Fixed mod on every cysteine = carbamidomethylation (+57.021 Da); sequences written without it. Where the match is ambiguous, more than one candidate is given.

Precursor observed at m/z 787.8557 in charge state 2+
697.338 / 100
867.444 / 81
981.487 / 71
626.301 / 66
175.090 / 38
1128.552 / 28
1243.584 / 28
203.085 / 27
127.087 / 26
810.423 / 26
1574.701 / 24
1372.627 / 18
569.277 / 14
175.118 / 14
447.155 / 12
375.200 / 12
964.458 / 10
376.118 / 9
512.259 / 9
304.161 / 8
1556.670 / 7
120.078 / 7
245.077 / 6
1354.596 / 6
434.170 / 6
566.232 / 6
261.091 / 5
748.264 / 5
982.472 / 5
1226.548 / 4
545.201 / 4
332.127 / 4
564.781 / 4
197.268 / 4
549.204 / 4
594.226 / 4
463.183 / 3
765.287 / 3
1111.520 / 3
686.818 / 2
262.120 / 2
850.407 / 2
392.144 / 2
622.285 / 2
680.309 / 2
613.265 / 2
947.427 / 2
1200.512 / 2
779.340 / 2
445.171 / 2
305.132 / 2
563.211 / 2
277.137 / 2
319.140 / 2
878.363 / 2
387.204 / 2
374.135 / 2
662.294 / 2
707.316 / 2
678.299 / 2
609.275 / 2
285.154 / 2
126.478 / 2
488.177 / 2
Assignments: {"697.34": "y7", "867.44": "y9", "981.49": "y10", "626.30": "y6", "175.09": "a2", "1128.55": "y11", "1243.58": "y12", "203.09": "b2", "810.42": "y8", "1574.70": "parent", "1372.63": "y13", "569.28": "y5", "175.12": "y1", "447.16": "b4", "375.20": "y3", "964.46": "y10-NH3", "376.12": "internal MED", "512.26": "y4", "304.16": "y2", "245.08": "internal ED", "434.17": "internal DFNG", "566.23": "a5", "261.09": "internal ME", "748.26": "b7-NH3", "1226.55": "y12-NH3", "332.13": "b3", "564.78": "y11++", "594.23": "b5", "765.29": "b7", "1111.52": "y11-NH3", "686.82": "y13++", "262.12": "internal FN", "392.14": "internal EDF", "680.31": "y7-NH3", "1200.51": "b12", "779.34": "parent-NH3++", "319.14": "internal FNG", "374.14": "internal EDF-H2O", "678.30": "y13-NH3++", "609.28": "y6-NH3", "285.15": "internal NGL"}
Likeliest peptide: AMEDFNGLAGGHAER (very high, 99%)
PTMs: none; Calculated monoisotopic mass: 1573.6943 Da; Error: +1.6 ppm; Matched intensity: 88%; Backbone bonds with an ion: 13 of 14; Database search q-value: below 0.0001; Species: Sordaria macrospora; Observed mass: 1573.697 Da; Order not shown by the fragments: A1-M2

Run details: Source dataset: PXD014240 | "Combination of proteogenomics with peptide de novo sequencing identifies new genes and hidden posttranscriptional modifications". The specimen is from Sordaria macrospora. Mycelium ground in liquid nitrogen, buffer extraction, ethanol precipitation, trypsin or GluC digestion; fractionated peptides on Ultimate 3000 nanoLC with Q Exactive HF, or unfractionated on Orbitrap Fusion Lumos for label-free quantification and PRM; PEAKS searches. Sample conditions: strain: R19027 (wild type); genotype: wild type; genome: PRJNA391581; material: mycelium; time: 7 days; medium: BMM liquid medium; method: trypsin digestion, pH 8. The proteins were cleaved with trypsin.